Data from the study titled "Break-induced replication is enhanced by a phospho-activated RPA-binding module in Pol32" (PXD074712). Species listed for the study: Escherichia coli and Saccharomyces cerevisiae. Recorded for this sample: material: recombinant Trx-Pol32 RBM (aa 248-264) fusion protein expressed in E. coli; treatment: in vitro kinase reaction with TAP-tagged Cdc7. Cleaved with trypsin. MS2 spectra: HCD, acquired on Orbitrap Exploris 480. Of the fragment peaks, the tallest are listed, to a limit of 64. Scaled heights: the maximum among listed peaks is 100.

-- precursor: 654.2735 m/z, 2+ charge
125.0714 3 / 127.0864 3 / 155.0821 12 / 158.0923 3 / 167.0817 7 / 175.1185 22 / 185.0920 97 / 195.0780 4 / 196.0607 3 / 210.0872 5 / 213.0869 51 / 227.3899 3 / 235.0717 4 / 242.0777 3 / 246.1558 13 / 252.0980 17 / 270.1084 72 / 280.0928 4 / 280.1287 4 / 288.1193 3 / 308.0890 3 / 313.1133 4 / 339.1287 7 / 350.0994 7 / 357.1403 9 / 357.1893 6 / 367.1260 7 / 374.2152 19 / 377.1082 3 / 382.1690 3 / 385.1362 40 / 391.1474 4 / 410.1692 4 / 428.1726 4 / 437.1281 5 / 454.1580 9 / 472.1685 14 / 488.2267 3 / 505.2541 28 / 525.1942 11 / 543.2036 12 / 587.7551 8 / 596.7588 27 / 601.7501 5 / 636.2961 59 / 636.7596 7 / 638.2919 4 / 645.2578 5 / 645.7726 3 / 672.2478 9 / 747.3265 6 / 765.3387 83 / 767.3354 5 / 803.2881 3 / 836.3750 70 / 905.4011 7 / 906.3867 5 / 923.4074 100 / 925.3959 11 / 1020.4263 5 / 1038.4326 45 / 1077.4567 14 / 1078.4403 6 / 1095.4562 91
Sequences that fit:
* DPGDSAEMMQAR | 0.99
PTMs: none; Share of listed intensity explained: 88%; Backbone bonds with an ion: 11 of 11; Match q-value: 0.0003; Protein: 23S rRNA (guanine(745)-N(1))-methyltransferase (rlmA, P36999); Protein's organism: Escherichia coli; Observed mass: 1306.532 Da
Explained peaks:
125.0714 3 unknown / 127.0864 3 internal-PG-CO / 155.0821 12 internal-PG / 158.0923 3 y1-NH3 / 167.0817 7 unknown / 175.1185 22 y1 / 185.0920 97 a2 / 195.0780 4 b2-H2O / 196.0607 3 unknown / 210.0872 5 unknown / 213.0869 51 b2 / 227.3899 3 unknown / 235.0717 4 unknown / 242.0777 3 unknown / 246.1558 13 y2 / 252.0980 17 b3-H2O / 270.1084 72 b3 / 280.0928 4 unknown / 280.1287 4 unknown / 288.1193 3 internal-SAE / 308.0890 3 unknown / 313.1133 4 unknown / 339.1287 7 unknown / 350.0994 7 unknown / 357.1403 9 a4 / 357.1893 6 y3-NH3 / 367.1260 7 b4-H2O / 374.2152 19 y3 / 377.1082 3 unknown / 382.1690 3 unknown / 385.1362 40 b4 / 391.1474 4 internal-MMQ / 410.1692 4 unknown / 428.1726 4 unknown / 437.1281 5 unknown / 454.1580 9 b5-H2O / 472.1685 14 b5 / 488.2267 3 y4-NH3 / 505.2541 28 y4 / 525.1942 11 b6-H2O / 543.2036 12 b6 / 587.7551 8 y11-H2O²⁺ / 596.7588 27 y11²⁺ / 601.7501 5 unknown / 636.2961 59 y5 / 636.7596 7 unknown / 638.2919 4 unknown / 645.2578 5 unknown / 645.7726 3 unknown / 672.2478 9 b7 / 747.3265 6 y6-H2O / 765.3387 83 y6 / 767.3354 5 unknown / 803.2881 3 b8 / 836.3750 70 y7 / 905.4011 7 y8-H2O / 906.3867 5 y8-NH3 / 923.4074 100 y8 / 925.3959 11 unknown / 1020.4263 5 y9-H2O / 1038.4326 45 y9 / 1077.4567 14 unknown / 1078.4403 6 unknown / 1095.4562 91 y10